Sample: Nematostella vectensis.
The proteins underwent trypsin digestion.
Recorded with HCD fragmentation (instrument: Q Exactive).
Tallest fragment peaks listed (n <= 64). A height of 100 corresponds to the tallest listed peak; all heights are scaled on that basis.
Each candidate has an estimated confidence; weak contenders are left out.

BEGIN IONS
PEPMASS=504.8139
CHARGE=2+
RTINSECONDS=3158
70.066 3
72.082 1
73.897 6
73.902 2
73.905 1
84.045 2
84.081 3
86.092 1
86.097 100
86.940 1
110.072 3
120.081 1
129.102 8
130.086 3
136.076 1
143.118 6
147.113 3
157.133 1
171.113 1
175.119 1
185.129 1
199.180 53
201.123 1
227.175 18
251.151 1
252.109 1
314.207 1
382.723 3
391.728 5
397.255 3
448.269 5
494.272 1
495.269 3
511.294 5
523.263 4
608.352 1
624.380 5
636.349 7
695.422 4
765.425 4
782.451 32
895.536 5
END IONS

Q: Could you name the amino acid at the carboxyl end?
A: Lysine, symbol K.

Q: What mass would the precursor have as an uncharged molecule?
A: First m/z − 1.00728, then × 2: 1007.613 Da.

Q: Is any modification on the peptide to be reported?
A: No, none to report.

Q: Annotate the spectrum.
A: 84.081 immonium K-NH3; 86.097 immonium L/I; 110.072 immonium H; 129.102 y1-H2O; 130.086 y1-NH3; 147.113 y1; 157.133 internal-AI-CO; 185.129 internal-AI; 199.180 a2; 201.123 internal-LS; 227.175 b2; 251.151 internal-HL; 252.109 internal-NH; 314.207 b3; 382.723 y7-H2O^2; 391.728 y7^2; 397.255 y3; 448.269 y8^2; 494.272 y4-NH3; 511.294 y4; 624.380 y5; 695.422 y6; 765.425 y7-NH3; 782.451 y7; 895.536 y8

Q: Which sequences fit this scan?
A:
* ILSAINHLK (firm)